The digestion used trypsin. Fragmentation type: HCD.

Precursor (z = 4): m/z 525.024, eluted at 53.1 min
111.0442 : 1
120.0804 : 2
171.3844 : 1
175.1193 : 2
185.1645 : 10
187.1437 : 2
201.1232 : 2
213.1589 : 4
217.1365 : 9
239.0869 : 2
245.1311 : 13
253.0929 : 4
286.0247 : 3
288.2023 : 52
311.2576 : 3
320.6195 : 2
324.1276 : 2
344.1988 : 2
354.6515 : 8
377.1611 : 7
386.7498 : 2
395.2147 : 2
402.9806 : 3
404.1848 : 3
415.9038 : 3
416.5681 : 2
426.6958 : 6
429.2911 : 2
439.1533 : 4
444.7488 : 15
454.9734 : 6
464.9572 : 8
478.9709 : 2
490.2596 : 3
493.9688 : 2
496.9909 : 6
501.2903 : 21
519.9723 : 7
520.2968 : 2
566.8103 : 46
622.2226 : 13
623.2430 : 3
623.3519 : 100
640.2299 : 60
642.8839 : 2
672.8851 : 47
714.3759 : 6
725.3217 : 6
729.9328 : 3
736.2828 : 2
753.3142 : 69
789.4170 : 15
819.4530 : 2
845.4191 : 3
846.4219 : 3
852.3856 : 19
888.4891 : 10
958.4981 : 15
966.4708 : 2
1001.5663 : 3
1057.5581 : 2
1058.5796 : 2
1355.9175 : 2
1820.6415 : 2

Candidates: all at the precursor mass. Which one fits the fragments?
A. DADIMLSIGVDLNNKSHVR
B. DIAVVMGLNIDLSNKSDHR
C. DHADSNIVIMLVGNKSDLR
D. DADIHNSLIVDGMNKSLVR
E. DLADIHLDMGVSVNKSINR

C, peptide DHADSNIVIMLVGNKSDLR.

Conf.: almost certain, 99%
Labelled peaks:
- y1, 175.1193
- internal IV-28, 185.1645
- internal IV, 213.1589
- internal IM-28, 217.1365
- internal IM, 245.1311
- b2, 253.0929
- y2, 288.2023
- b6(2+), 320.6195
- b3, 324.1276
- internal VIM, 344.1988
- b7(2+), 377.1611
- y7(2+), 395.2147
- y11(3+), 415.9038
- b8(2+), 426.6958
- b4, 439.1533
- y8(2+), 444.7488
- y4, 490.2596
- y9(2+), 501.2903
- y10(2+), 566.8103
- b6-18, 622.2226
- y11(2+), 623.3519
- b6, 640.2299
- y12(2+), 672.8851
- a7, 725.3217
- b7-17, 736.2828
- b7, 753.3142
- y7, 789.4170
- b8, 852.3856
- y8, 888.4891
- y9, 1001.5663